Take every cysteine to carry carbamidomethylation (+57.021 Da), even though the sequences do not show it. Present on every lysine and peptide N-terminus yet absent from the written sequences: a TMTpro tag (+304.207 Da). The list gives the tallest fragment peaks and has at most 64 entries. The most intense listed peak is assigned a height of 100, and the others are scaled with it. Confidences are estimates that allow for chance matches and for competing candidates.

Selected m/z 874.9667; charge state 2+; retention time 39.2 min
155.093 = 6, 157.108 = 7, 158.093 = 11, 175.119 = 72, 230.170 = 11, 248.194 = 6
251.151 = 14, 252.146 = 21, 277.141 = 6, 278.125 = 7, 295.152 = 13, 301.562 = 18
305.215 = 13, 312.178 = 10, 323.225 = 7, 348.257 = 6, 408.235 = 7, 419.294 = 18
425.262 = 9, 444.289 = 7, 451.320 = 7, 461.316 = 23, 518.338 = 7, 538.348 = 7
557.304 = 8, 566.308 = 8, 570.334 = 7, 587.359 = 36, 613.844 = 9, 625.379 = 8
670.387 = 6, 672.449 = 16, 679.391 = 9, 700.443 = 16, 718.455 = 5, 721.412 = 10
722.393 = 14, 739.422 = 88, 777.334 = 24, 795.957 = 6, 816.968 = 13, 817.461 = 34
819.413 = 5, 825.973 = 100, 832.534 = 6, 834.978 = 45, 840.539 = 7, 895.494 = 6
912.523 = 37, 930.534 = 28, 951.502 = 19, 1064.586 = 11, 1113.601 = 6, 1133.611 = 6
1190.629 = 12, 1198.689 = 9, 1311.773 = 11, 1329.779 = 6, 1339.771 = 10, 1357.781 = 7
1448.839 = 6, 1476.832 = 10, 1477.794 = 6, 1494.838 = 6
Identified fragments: y1 (175.119) | y2 (312.178) | y3 (425.262) | y4 (538.348) | y5 (625.379) | y6 (739.422) | y8 (951.502) | y9 (1064.586) | b1 (461.316) | b2 (518.338) | y1-H2O (157.108) | y1-NH3 (158.093) | y2-NH3 (295.152) | y3-NH3 (408.235) | y6-H2O (721.412) | y6-NH3 (722.393) | y10-H3PO4 (1133.611) | y11-H3PO4 (1190.629) | b3-H3PO4 (587.359) | b4-H3PO4 (700.443) | b6-H3PO4 (912.523) | b8-H3PO4 (1113.601) | b8-H3PO4^2+ (557.304) | b9-H3PO4^2+ (613.844) | b10-H3PO4 (1339.771) | b10-H3PO4^2+ (670.387) | b11-H3PO4 (1476.832) | prec-H3PO4^2+ (825.973) | int LH (251.151) | tag ion (305.215)
Best match: RGS[Phospho]LPDNSILHR (probable, 90%)
Modified residues: phosphorylation on S3
Elemental formula: C65[13C]7H123N22[15N]2O24P
Theoretical neutral mass: 1747.9055 Da
Cleavages seen: 10 of 11
Protein's organism: Mus musculus
Precursor neutral mass: 1747.919 Da
Residues whose order the peaks leave open: P5-D6

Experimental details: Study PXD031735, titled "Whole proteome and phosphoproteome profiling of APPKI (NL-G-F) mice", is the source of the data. The sample material stems from Mus musculus. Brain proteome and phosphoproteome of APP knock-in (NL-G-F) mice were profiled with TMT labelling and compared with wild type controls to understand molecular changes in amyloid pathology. Recorded for this sample: material: brain. Protein cleavage by trypsin. The fragmentation method was HCD, and the measurements were made on Q Exactive HF.